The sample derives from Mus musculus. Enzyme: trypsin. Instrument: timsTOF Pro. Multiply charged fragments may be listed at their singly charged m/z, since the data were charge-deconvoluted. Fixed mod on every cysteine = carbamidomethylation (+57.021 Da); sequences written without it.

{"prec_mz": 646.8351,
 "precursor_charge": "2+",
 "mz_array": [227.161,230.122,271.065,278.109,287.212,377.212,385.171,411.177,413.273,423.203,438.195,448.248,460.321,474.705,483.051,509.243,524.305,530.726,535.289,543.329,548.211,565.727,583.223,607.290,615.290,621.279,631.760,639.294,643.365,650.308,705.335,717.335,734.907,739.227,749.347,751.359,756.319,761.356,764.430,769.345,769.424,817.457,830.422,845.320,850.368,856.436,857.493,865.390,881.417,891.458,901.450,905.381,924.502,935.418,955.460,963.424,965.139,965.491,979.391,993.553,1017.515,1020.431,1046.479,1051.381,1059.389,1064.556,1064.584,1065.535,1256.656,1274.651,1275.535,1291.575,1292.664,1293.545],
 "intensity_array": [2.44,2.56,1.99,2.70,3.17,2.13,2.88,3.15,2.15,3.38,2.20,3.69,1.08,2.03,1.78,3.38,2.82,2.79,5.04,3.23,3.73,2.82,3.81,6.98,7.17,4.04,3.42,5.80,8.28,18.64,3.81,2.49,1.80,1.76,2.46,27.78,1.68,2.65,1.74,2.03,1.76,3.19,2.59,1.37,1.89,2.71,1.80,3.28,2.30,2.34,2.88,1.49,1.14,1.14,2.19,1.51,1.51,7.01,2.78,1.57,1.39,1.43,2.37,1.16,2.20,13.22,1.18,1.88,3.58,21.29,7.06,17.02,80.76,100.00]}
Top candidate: EVVK(hib)TDSATTR (0.90)
Calculated mass: 1291.6620 Da | Matched intensity: 36% | Backbone bonds with an ion: 8 of 10 | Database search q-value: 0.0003 | Species: Mus musculus | Neutral mass: 1291.656 Da | Order taken from the database: E1-V2, T10-R11
Annotated peaks: 377.212 y3 +TTR; 448.248 y4 +A; 535.289 y5 +S; 650.308 y6 +D; 751.359 y7 +T; 965.491 y8 +K(hib); 1064.556 y9 +V; 643.365 b5; 1017.515 b9; 524.305 b4-H2O; 1292.664 p